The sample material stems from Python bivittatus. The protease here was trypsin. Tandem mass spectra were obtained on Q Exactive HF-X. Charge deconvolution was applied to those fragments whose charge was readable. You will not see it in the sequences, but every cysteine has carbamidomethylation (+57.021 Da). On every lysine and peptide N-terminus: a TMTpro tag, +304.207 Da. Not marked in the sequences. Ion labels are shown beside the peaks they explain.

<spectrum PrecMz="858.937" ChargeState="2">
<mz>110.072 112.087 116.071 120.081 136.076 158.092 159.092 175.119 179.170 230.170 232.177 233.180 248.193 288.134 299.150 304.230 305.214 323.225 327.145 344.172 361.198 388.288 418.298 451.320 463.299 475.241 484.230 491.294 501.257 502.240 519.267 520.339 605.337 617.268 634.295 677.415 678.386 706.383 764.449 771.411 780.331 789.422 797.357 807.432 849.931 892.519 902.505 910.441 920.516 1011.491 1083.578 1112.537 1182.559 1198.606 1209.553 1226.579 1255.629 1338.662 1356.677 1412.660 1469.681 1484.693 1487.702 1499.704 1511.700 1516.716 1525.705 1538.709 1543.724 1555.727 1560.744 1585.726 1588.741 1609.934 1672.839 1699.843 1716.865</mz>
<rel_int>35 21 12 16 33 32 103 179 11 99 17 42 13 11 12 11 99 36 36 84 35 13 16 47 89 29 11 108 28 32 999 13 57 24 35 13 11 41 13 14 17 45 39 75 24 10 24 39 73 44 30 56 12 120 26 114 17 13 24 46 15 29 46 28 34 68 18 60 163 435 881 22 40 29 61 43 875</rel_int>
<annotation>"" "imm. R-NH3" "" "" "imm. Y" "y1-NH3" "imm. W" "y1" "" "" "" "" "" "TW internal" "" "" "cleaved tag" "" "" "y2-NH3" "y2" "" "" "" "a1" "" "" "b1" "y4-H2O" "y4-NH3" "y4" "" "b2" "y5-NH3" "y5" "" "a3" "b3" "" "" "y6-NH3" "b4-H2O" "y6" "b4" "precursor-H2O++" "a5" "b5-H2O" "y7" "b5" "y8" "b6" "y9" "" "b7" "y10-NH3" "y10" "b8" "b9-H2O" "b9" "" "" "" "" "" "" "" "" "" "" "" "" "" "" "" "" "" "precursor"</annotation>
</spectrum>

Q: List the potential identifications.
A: WNTTLYDGTWR (prob. 0.99)

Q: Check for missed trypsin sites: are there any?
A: Missed sites: 0.

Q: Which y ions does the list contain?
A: y1, y2, y4, y5, y6, y7, y8, y9 and y10.

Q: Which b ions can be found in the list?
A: b1, b2, b3, b4, b5, b6, b7, b8 and b9.